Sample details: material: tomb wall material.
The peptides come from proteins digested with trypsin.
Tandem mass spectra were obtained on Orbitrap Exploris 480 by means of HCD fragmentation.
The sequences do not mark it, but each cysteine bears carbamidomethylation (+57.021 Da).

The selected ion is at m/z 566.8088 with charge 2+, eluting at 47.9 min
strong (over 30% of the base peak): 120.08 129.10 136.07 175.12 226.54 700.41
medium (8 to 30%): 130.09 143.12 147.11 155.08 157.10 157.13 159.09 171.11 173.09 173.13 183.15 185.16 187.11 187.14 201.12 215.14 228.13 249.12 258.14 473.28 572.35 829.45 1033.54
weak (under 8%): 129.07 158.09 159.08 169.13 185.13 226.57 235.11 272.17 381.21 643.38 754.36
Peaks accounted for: 175.12 [y(1)+ +R], 473.28 [y(4)+ +AIN], 572.35 [y(5)+ +V], 643.38 [y(6)+ +A], 700.41 [y(7)+ +G], 829.45 [y(8)+ +E], 1033.54 [y(10)+ +GF], 157.10 [b(2)+ +VG], 158.09 [y(1)-NH3+], 129.10 [a(2)+], 129.07 [GA internal], 143.12 [AV-CO internal], 157.13 [AI-CO internal], 171.11 [AV internal], 185.13 [AI internal], 228.13 [IN internal], 120.08 [immonium F]
Possible sequences: {"VGFEGAVAINR": "secure, 99%"}
Molecular formula: C50H81N15O15
Theoretical neutral mass: 1131.6037 Da
Precursor mass error: -0.5 ppm
Intensity explained: 54%
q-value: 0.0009
Precursor neutral mass: 1131.603 Da
Order not shown by the fragments: A8-N10